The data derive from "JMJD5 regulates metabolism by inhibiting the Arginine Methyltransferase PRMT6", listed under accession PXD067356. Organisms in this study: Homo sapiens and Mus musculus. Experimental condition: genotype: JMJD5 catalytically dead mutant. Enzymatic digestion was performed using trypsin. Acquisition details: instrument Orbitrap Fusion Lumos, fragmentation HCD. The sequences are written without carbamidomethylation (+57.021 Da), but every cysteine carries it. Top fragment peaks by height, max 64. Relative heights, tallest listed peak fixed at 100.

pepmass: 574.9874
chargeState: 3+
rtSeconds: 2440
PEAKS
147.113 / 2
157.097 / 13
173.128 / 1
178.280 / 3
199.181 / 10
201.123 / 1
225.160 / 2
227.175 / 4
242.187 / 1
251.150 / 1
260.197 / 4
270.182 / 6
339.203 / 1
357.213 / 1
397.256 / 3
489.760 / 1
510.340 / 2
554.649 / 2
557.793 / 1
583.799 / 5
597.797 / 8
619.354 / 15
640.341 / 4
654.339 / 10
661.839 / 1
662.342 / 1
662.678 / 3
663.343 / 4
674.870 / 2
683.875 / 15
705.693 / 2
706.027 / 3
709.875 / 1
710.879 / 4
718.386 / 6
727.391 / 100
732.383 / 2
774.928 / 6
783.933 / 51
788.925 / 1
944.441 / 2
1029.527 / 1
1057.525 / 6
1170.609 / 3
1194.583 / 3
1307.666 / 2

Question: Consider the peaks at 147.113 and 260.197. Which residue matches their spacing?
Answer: Gap: 113.084 | Match: leucine or isoleucine (L/I) | Residue mass: 113.084

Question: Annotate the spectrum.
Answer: y12²⁺ (727.39), y13²⁺ (783.93), y11²⁺ (683.88), y10²⁺ (619.35), b1 (157.10), b2 (270.18), y13-H2O²⁺ (774.93), y12-H2O²⁺ (718.39), y2 (260.20), y3 (397.26), y11-H2O²⁺ (674.87), b12²⁺ (732.38), y1 (147.11), y4 (510.34), int(LH) (251.15), a2 (242.19), b13²⁺ (788.93), b3 (357.21), int(LS) (201.12), int(LS-CO) (173.13), b3-H2O (339.20)

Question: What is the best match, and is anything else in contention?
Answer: (+43.01)-LLSESNERLQLHLK
Probability: 0.85